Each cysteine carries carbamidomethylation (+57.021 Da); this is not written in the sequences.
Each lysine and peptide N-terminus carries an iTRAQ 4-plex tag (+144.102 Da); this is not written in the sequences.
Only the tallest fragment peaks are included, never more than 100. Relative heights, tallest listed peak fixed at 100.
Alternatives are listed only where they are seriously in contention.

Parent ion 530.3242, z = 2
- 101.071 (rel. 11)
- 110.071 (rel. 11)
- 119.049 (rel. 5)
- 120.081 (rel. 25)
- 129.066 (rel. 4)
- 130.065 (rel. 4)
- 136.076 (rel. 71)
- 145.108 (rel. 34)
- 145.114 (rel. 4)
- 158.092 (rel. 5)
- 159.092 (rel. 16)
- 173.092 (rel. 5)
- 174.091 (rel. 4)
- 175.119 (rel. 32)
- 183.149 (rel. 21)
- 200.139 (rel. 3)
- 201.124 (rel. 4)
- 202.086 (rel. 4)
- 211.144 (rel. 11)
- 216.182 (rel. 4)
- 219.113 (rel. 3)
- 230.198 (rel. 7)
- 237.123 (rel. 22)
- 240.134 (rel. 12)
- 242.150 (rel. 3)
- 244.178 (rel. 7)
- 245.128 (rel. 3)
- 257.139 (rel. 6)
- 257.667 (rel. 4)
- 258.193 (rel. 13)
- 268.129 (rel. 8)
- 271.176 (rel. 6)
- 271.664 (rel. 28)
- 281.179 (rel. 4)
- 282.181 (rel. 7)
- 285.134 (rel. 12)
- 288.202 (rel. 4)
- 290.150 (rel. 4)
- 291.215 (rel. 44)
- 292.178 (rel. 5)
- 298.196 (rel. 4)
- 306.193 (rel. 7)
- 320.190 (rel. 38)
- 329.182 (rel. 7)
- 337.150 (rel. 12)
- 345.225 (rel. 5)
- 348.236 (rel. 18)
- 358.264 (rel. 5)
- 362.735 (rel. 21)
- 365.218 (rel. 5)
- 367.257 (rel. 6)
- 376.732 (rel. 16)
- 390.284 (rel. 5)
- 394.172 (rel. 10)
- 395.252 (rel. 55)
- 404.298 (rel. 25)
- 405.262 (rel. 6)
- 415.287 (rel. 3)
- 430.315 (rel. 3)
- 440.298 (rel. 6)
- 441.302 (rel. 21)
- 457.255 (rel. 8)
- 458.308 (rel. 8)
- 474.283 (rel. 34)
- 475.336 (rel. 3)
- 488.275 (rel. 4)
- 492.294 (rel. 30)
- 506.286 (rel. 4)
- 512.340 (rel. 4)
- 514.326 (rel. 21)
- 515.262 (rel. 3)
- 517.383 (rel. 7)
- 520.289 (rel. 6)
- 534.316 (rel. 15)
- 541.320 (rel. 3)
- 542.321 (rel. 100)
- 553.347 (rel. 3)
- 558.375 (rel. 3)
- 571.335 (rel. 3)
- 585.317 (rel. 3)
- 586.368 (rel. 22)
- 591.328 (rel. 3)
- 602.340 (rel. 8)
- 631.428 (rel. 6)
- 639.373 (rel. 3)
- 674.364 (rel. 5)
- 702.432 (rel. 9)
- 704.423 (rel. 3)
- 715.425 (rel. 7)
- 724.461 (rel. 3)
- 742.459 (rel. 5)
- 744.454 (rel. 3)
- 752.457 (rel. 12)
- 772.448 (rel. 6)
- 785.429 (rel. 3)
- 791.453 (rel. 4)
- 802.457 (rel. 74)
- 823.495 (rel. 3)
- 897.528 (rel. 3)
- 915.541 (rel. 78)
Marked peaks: 175.119 y1; 288.202 y2; 474.283 y3; 602.340 y4; 715.425 y5; 802.457 y6; 258.193 b1; 345.225 b2; 458.308 b3; 586.368 b4; 772.448 b5; 158.092 y1-NH3; 271.176 y2-NH3; 457.255 y3-NH3; 585.317 y4-NH3; 785.429 y6-NH3; 440.298 b3-H2O; 230.198 a1; 430.315 a3; 558.375 a4; 744.454 a5; 329.182 internal SLQ; 515.262 internal SLQW; 101.071 Imm-Q; 159.092 Imm-W; 145.108 cleaved tag
Peptide call: ISLQWLR
How sure: confident, 99%
Modified residues: only the fixed ones
Chemical formula: C47[13C]3H82N13[15N]O11
Calculated monoisotopic mass: 1058.6358 Da
Share of listed intensity explained: 26%
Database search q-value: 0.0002
Protein's organism: Mus musculus
Observed mass: 1058.634 Da

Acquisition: The sample under study is from Mus musculus. Experimental condition: material: sperm; itraq mix: Cmtm4 knockout and wild type. Cleavage enzyme: trypsin. Spectra from Q Exactive.